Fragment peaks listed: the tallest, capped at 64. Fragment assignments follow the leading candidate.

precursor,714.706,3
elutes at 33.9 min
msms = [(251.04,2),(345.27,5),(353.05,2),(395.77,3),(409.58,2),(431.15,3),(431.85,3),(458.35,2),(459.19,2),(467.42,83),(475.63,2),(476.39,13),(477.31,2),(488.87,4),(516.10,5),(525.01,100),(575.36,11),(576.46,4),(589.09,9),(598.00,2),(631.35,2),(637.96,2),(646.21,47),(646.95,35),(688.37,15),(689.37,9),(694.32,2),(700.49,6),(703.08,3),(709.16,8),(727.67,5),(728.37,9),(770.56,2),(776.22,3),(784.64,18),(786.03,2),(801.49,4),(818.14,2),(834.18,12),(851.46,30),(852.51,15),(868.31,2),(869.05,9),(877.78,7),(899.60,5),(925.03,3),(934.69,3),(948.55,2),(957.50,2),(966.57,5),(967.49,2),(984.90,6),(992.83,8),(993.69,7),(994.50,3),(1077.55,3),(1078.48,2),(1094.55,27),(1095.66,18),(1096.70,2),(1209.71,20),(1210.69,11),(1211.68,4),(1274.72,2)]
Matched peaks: 476.39 [y4+], 575.36 [y5+ +V], 851.46 [y7+ +YL], 966.57 [y8+ +D], 1094.55 [y9+ +Q], 1209.71 [y10+ +D], 899.60 [y15++], 345.27 [b1+ +[TMT6plex]-D], 467.42 [b6++], 525.01 [b7++ +D], 589.09 [b8++ +Q], 646.21 [b9++ +D], 784.64 [b11++ +YL], 834.18 [b12++ +V], 1077.55 [y9-NH3+], 801.49 [b5-NH3+], 925.03 [b14-H2O++], 688.37 [y6+ or b4-NH3+], 477.31 [y4+ M+1], 576.46 [y5+ M+1], 852.51 [y7+ M+1], 967.49 [y8+ M+1], 1078.48 [y9-NH3+ M+1], 1095.66 [y9+ M+1], 1210.69 [y10+ M+1]
Peptide: [TMT6plex]-DRFGIDDQDYLVSLTR [confident]
Chemical formula: C91[13C]4H149N24[15N]O31 | Monoisotopic mass: 2141.0956 Da | Share of listed intensity explained: 72% | Cleavages seen: 7 of 15 | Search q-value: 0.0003 | Organism: Homo sapiens

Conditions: The origin of the sample is Homo sapiens. The sample: material: cell line lysate. The digest was prepared with trypsin. Peptides were fragmented with CID and the spectra were recorded on Orbitrap Fusion. The fragment scans are low resolution (about ±0.5 m/z).